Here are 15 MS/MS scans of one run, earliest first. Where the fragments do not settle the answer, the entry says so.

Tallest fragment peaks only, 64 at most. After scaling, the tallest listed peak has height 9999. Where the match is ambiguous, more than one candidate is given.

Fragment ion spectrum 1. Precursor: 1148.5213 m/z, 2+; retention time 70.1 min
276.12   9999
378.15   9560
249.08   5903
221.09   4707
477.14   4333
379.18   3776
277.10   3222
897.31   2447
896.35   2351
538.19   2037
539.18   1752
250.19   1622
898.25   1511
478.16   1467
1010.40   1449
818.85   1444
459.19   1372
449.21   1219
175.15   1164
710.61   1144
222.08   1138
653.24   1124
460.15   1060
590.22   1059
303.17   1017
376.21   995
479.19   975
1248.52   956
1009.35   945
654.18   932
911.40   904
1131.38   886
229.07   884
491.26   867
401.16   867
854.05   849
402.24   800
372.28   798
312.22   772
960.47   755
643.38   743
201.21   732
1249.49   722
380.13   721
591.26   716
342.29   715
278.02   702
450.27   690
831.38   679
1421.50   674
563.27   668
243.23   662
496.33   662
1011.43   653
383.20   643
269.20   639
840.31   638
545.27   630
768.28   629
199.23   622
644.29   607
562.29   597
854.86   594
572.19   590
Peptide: TFEVLATN(deam)GDTHLGGEDFDTR, favoured
Peaks accounted for: 175.15 y1; 221.09 a2; 249.08 b2; 276.12 y2; 378.15 b3; 449.21 a4; 459.19 b4-H2O; 477.14 b4; 478.16 b4 isotope; 538.19 y4; 562.29 a5; 572.19 b5-H2O; 590.22 b5; 643.38 b6-H2O; 653.24 y5; 710.61 y13 2+; 768.28 y14 2+; 854.05 y16 2+; 896.35 y8; 1009.35 y9

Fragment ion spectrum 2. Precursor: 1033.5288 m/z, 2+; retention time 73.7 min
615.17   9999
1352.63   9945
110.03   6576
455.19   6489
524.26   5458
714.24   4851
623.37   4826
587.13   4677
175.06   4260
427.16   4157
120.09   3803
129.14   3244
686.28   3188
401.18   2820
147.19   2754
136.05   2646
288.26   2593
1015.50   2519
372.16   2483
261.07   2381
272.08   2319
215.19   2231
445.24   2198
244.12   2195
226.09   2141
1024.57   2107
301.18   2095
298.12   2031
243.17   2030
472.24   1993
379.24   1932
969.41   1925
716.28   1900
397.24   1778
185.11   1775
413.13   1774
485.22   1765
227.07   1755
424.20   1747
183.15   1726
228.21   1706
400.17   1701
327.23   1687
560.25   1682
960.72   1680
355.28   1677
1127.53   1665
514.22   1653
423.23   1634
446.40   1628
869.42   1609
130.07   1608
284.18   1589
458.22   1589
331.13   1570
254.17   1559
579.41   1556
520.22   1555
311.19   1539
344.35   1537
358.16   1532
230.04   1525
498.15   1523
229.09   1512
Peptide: none found

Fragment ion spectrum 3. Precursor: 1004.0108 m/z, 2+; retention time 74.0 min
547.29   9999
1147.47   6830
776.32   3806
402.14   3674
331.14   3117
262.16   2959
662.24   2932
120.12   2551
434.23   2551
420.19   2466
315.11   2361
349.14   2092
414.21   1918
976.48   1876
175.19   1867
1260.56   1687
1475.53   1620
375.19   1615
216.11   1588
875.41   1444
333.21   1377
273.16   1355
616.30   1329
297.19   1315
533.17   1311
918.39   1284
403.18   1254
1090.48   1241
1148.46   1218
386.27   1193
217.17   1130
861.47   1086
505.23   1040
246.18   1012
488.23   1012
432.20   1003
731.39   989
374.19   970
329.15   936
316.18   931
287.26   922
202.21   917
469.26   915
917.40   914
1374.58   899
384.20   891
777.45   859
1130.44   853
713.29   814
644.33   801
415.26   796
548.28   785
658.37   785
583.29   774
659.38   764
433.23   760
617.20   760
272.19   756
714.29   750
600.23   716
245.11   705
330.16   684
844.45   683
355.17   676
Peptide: FNSAITNLGNTVNNLTSAR, probable
Peaks accounted for: 175.19 y1; 245.11 b2-NH3; 246.18 y2; 262.16 b2; 315.11 y3-H2O; 331.14 b3-H2O; 333.21 y3; 349.14 b3; 402.14 b4-H2O; 420.19 b4; 434.23 y4; 488.23 y9 2+; 505.23 a5; 533.17 b5; 547.29 y5; 548.28 y5 isotope; 616.30 b6-H2O; 644.33 y6-NH3; 731.39 b7-NH3; 844.45 b8-NH3; 861.47 b8; 918.39 b9

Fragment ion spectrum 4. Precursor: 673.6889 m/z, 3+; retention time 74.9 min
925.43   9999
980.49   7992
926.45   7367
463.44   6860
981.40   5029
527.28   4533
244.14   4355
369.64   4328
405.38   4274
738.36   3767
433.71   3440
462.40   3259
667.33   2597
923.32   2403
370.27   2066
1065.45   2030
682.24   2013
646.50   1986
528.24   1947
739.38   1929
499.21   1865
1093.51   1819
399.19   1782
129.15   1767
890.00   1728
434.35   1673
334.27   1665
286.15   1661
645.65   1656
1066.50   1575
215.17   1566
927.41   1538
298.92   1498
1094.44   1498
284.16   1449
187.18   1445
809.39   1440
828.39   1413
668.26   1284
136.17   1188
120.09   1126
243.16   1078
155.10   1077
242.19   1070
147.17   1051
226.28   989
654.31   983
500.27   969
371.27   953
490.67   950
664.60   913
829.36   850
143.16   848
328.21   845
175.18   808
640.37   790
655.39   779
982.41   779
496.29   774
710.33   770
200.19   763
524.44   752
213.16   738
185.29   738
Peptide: RAEAAPAAAGGGIPGMLPWPK selected as M+1, favoured
Peaks accounted for: 129.15 a1 or y1-H2O; 147.17 y1; 200.19 a2; 244.14 y2; 298.92 b6 2+; 334.27 b7 2+; 369.64 b8 2+; 405.38 b9 2+; 433.71 b10 2+; 462.40 b11 2+; 463.44 y8 2+; 490.67 b12 2+; 499.21 b5; 527.28 y4; 528.24 y4 isotope; 640.37 y5; 667.33 b7; 668.26 b7 isotope; 710.33 a8; 738.36 b8; 739.38 b8 isotope; 809.39 b9; 828.39 y7; 829.36 y7 isotope; 925.43 y8; 926.45 y8 isotope; 980.49 b12; 981.40 b12 isotope; 1093.51 b13; 1094.44 b13 isotope

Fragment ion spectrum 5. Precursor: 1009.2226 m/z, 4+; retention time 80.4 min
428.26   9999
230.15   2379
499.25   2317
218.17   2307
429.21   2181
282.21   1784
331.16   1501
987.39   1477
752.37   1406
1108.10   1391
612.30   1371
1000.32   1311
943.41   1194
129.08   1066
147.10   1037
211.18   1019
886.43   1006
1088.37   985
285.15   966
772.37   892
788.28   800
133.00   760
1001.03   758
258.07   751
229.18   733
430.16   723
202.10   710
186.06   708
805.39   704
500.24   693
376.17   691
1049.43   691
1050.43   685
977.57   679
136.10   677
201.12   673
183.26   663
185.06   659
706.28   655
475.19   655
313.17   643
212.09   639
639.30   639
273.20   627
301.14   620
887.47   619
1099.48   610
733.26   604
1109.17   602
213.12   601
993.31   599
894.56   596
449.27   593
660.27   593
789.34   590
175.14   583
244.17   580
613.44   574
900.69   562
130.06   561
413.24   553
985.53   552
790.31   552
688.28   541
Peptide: DNTPMFVK(cam)GANFDKYEGQDIVSNASC(cam)TTNC(cam)LAPLAK, outside chance; alternatively DNTPMFVKGANFDK(cam)YEGQDIVSNASC(cam)TTNC(cam)LAPLAK, outside chance
Same sequence; the site is what is uncertain.
Peaks accounted for, taking the likeliest candidate: 129.08 y1-H2O; 136.10 Y immonium; 147.10 y1; 201.12 y2-NH3; 202.10 a2; 218.17 y2; 230.15 b2; 331.16 y3 or b3; 428.26 y4; 429.21 y4 isotope; 499.25 y5; 500.24 y5 isotope; 612.30 y6; 613.44 y6 isotope; 688.28 b6-H2O; 706.28 b6; 772.37 y7; 788.28 b7-NH3; 805.39 b7; 886.43 y8; 887.47 y8 isotope; 987.39 y9; 1088.37 y10 or b29 3+; 1108.10 b19 2+

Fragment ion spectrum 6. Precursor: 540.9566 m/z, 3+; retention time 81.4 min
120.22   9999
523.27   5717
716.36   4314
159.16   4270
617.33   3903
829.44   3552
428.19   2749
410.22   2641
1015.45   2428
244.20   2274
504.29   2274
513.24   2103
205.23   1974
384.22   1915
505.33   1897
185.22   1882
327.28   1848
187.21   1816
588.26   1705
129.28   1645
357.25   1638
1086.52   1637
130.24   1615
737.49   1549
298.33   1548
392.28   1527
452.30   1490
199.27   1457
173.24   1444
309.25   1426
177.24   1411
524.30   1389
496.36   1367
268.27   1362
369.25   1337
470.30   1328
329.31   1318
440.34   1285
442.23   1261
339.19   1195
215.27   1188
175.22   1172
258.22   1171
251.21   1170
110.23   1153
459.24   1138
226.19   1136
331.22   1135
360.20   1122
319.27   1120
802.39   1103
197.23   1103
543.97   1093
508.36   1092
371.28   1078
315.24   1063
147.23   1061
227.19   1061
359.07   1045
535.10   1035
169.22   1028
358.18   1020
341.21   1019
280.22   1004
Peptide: FGSGWAWLVLK(cam)GDK, favoured
Peaks accounted for: 159.16 W immonium; 309.25 y5 2+; 504.29 y4; 508.36 y8 2+; 543.97 y9 2+; 617.33 y5; 716.36 y6; 737.49 y13 2+; 829.44 y7; 1015.45 y8; 1086.52 y9

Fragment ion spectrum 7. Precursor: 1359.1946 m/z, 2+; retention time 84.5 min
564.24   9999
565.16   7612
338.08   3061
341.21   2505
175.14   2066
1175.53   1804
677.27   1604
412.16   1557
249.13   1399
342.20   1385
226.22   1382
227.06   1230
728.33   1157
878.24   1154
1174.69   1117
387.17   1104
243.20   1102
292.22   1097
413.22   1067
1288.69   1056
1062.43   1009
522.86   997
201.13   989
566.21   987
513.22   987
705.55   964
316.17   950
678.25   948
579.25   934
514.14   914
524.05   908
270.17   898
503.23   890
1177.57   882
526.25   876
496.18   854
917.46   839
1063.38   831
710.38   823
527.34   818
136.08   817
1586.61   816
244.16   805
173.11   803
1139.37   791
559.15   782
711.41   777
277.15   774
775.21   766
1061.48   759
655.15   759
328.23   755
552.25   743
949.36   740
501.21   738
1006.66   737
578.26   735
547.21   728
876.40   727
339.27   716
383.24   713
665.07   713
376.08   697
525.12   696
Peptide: LYQPQDATTNPSLILN(deam)AAQIPEYR, favoured; alternatively LYQPQDATTNPSLILNAAQ(deam)IPEYR, outside chance
Same sequence; the site is what is uncertain.
Peaks accounted for, taking the likeliest candidate: 136.08 Y immonium; 175.14 y1; 249.13 a2; 277.15 b2; 338.08 y2; 387.17 b3-H2O; 547.21 y4-NH3; 564.24 y4; 677.27 y5; 728.33 b6-NH3; 876.40 y7; 917.46 b8; 1062.43 y9; 1063.38 y9 isotope; 1175.53 y10; 1288.69 y11

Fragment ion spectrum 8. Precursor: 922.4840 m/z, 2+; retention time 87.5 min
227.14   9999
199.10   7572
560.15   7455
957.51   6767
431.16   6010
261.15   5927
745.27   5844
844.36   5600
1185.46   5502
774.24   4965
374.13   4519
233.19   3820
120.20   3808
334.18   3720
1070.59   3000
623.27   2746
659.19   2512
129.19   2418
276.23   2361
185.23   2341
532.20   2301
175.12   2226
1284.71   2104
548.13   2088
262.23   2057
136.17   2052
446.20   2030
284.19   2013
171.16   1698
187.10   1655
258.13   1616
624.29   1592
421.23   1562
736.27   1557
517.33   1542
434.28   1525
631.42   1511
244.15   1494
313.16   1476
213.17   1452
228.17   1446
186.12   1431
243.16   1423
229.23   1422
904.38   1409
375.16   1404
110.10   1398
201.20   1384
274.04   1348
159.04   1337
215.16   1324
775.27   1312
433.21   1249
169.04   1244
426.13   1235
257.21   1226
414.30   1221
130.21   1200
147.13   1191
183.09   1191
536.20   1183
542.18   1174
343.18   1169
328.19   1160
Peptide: (+26)-AEFGEVDILVNNAGITR, probable
Peaks accounted for: 120.20 F immonium; 175.12 y1; 199.10 a2; 227.14 b2; 258.13 y2-H2O; 276.23 y2; 374.13 b3; 375.16 b3 isotope; 431.16 b4; 446.20 y4; 517.33 y5; 532.20 a5; 542.18 b5-H2O; 560.15 b5; 631.42 y6; 659.19 b6; 745.27 y7; 774.24 b7; 775.27 b7 isotope; 844.36 y8; 957.51 y9; 1070.59 y10; 1185.46 y11; 1284.71 y12

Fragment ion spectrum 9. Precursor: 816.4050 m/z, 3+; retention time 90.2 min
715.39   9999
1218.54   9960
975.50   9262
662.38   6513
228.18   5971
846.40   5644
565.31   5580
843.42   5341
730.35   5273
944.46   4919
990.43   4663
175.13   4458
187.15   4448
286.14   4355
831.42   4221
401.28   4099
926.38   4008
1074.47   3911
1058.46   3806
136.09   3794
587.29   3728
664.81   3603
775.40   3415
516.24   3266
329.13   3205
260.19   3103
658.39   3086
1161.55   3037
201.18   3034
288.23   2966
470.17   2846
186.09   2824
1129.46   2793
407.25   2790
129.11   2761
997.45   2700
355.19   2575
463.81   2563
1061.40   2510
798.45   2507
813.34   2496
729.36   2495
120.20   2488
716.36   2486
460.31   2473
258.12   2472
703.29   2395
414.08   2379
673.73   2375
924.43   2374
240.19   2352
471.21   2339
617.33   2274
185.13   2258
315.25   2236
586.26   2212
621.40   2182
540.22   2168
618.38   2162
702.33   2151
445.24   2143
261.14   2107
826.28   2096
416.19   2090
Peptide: (+26)-RGDDFITLNAEQAM(ox)QGAADILR, favoured
Peaks accounted for: 120.20 F immonium; 175.13 y1; 201.18 y3 2+; 240.19 b2; 288.23 y2; 355.19 b3; 401.28 y3; 416.19 b7 2+; 470.17 b4; 516.24 y4; 565.31 b10 2+; 586.26 y11-H2O 2+; 587.29 y5; 617.33 b5; 658.39 y6; 702.33 a6; 715.39 y7; 716.36 y7 isotope; 729.36 b13 2+; 730.35 b6; 813.34 b7-H2O; 831.42 b7; 843.42 y8; 944.46 b8; 990.43 y9; 1058.46 b9; 1061.40 y10; 1129.46 b10

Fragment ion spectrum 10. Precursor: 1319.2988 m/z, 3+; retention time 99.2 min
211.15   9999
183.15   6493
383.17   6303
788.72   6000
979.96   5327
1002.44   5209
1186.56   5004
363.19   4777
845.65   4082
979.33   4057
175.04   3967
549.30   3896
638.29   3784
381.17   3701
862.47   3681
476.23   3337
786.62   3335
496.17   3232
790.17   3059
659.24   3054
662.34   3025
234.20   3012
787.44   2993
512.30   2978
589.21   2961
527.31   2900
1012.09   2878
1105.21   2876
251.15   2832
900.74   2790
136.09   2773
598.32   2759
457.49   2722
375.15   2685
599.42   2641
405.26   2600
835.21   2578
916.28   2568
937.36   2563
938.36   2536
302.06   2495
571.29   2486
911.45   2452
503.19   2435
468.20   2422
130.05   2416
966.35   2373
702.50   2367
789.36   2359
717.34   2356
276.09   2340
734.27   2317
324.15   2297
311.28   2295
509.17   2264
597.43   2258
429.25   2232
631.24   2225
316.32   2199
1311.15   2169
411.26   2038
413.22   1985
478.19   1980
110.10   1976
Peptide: LPLGDEFQEQLESNFADM(ox)ANIGGRPGGAITAGC(cam)FLSR selected as M+1, uncertain; alternatively LPLGDEFQEQLESNFADM(ox)AN(deam)IGGRPGGAITAGC(cam)FLSR, outside chance
The extra dalton could be deamidation or an isotope peak.
Peaks accounted for, taking the likeliest candidate: 175.04 y1; 183.15 a2; 211.15 b2; 324.15 b3; 363.19 b4-H2O; 375.15 y3; 381.17 b4; 468.20 a5; 478.19 b5-H2O; 496.17 b5; 845.65 y17 2+; 911.45 y8

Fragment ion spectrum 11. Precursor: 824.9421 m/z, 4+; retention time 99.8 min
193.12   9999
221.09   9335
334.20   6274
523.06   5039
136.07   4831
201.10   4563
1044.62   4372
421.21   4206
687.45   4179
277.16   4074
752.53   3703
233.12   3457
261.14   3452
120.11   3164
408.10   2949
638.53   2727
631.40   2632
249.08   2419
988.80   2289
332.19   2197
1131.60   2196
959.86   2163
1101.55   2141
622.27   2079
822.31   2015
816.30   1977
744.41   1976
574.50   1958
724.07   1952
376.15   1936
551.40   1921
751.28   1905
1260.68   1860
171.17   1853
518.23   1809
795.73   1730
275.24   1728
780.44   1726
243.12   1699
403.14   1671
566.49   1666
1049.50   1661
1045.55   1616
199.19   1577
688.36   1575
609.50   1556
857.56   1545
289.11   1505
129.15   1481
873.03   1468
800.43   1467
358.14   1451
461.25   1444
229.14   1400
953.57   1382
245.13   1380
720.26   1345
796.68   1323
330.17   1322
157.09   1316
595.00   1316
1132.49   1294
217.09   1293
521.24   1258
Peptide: GYLSPYFINK(cam)PETGAVELESPFILLADKK, outside chance; alternatively GYLSPYFINKPETGAVE(cam)LESPFILLADKK, outside chance
Same sequence; the site is what is uncertain.
Peaks accounted for, taking the likeliest candidate: 120.11 F immonium; 129.15 y1-H2O; 136.07 Y immonium; 193.12 a2; 221.09 b2; 275.24 y2; 334.20 b3; 403.14 b4-H2O; 421.21 b4; 461.25 y4; 518.23 b5; 523.06 y9 2+; 566.49 y10 2+; 574.50 y5; 687.45 y6; 688.36 y6 isotope; 800.43 y7 or a7; 873.03 y23 3+; 953.57 b17-H2O 2+ or y25-H2O 3+; 959.86 y25 3+; 988.80 y26 3+; 1044.62 y9; 1045.55 y9 isotope; 1131.60 y10; 1132.49 y10 isotope; 1260.68 y11

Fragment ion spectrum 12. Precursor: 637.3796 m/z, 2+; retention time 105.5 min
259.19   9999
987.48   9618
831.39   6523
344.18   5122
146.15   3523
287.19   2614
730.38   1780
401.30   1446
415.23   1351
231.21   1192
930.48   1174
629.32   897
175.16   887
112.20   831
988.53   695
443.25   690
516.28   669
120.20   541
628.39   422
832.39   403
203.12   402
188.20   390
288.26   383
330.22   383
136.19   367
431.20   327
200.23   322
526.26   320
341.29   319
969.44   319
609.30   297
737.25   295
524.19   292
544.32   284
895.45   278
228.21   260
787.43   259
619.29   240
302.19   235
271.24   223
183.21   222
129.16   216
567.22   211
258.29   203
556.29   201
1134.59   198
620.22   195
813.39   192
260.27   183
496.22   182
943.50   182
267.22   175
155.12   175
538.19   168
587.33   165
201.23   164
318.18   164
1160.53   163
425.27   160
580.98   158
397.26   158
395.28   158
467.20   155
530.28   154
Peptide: (+26)-LFGVTTLDIIR, favoured
Peaks accounted for: 112.20 a1; 120.20 F immonium; 175.16 y1; 259.19 a2; 271.24 y2-NH3; 287.19 b2; 344.18 b3; 401.30 y3; 415.23 a4; 425.27 b4-H2O; 443.25 b4; 516.28 y4; 526.26 b5-H2O; 544.32 b5; 629.32 y5; 730.38 y6; 831.39 y7; 832.39 y7 isotope; 930.48 y8; 987.48 y9; 988.53 y9 isotope

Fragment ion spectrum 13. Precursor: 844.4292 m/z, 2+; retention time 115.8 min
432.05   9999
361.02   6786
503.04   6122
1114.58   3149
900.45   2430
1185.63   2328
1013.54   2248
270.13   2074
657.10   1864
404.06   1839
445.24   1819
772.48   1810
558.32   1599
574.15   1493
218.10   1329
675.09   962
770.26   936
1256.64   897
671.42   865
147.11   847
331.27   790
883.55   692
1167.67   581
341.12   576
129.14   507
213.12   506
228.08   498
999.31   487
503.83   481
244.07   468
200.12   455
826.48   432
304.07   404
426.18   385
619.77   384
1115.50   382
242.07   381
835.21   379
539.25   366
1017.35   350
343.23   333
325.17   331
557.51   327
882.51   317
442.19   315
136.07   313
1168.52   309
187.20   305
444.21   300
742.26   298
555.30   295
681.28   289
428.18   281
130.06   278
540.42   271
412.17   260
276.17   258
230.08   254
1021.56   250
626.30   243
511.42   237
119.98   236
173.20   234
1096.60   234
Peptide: C(pyrocam)C(cam)GAAATLQTILNLAK, probable
Peaks accounted for: 129.14 y1-H2O; 147.11 y1; 200.12 y2-H2O; 218.10 y2; 304.07 b2; 331.27 y3; 361.02 b3; 404.06 a4; 428.18 y4-NH3; 432.05 b4; 445.24 y4; 503.04 b5; 558.32 y5; 574.15 b6; 657.10 b7-H2O; 671.42 y6; 675.09 b7; 770.26 b8-H2O; 772.48 y7; 882.51 y8-H2O; 883.55 y8-NH3; 900.45 y8; 999.31 b10-H2O; 1013.54 y9; 1017.35 b10; 1096.60 y10-H2O; 1114.58 y10; 1115.50 y10 isotope; 1167.67 y11-H2O; 1168.52 y11-H2O isotope; 1185.63 y11; 1256.64 y12

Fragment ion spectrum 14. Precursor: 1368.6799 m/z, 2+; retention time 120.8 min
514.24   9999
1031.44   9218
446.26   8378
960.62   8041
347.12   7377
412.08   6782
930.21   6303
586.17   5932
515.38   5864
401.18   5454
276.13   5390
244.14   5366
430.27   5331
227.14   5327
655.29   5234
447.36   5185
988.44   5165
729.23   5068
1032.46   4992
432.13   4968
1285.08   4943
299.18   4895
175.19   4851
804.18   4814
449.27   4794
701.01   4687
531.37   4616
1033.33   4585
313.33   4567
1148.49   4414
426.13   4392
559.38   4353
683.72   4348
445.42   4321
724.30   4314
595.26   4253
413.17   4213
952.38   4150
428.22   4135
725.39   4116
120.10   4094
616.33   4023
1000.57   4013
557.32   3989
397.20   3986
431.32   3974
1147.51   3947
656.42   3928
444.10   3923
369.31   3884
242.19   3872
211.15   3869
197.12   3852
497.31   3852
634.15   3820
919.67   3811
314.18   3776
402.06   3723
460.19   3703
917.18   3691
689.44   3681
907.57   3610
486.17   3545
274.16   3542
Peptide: VFGAALPEMFDAILLDAPC(cam)SGEGVVR selected as M+2, favoured
Peaks accounted for: 120.10 F immonium; 175.19 y1; 274.16 y2; 276.13 a3; 428.22 b5-H2O; 430.27 y4; 446.26 b5; 559.38 y5 or b6; 616.33 y6; 960.62 y9; 1031.44 y10; 1032.46 y10 isotope

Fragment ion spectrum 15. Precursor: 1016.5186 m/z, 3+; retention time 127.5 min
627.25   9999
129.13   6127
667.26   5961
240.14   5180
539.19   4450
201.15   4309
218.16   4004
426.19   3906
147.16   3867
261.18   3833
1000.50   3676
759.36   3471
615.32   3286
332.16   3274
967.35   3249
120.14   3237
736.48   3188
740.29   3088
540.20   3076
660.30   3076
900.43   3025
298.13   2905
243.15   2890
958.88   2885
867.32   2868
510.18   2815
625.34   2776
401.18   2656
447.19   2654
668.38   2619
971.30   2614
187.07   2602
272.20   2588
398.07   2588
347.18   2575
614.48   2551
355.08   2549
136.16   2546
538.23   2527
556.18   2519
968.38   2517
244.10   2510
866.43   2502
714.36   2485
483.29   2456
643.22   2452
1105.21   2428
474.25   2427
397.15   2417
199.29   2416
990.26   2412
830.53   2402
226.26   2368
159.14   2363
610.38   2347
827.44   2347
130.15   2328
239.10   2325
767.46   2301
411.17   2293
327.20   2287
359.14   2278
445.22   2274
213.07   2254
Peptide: THLQDATPLTLGQEISGWVAM(ox)LEHNLR selected as M+1, outside chance
Peaks accounted for: 120.14 b2 2+; 159.14 W immonium; 239.10 b2; 298.13 b5 2+; 539.19 y4; 767.46 b7; 900.43 y15 2+

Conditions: The material is from Salmonella phage SPN3US. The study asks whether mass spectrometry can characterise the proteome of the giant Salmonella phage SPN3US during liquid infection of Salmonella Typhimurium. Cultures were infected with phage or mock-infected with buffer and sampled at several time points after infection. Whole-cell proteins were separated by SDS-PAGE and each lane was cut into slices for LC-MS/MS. Experimental condition: material: cells; medium: M9CA medium with glucose. Digest: trypsin. Analysis was carried out on Orbitrap Fusion Lumos. Fragments were measured at unit resolution, so match them within 0.5 m/z.